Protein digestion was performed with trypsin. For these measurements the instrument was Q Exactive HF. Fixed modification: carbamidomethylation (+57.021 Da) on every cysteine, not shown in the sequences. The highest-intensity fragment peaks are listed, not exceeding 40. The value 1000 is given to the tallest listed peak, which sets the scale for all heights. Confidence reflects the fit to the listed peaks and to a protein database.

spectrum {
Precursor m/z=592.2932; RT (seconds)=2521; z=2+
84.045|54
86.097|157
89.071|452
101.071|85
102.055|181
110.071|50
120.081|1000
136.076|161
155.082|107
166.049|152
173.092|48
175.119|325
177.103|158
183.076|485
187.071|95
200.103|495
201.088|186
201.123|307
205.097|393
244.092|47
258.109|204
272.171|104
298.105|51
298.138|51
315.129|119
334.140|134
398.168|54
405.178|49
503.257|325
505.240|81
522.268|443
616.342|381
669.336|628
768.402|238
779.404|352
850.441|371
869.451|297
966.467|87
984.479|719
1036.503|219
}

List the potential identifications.
FGEAYLAQER (prob. 98%)

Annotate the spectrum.
175.119 y1+, 503.257 y4+, 616.342 y5+, 779.404 y6+, 850.441 y7+, 1036.503 y9+, 205.097 b2+, 334.140 b3+, 405.178 b4+, 177.103 a2+, 173.092 int EA-CO, 183.076 int EA-H2O, 187.071 int GE, 201.088 int EA, 258.109 int QE, 84.045 Imm-E-H2O, 86.097 Imm-L/I, 101.071 Imm-Q, 102.055 Imm-E, 120.081 Imm-F, 136.076 Imm-Y
Looks chimeric with: AQDTVFPSYR, charge 2, m/z 592.29; its peaks: 200.103 b2+, 315.129 b3+, 522.268 y4+, 669.336 y5+, 768.402 y6+, 869.451 y7+, 984.479 y8+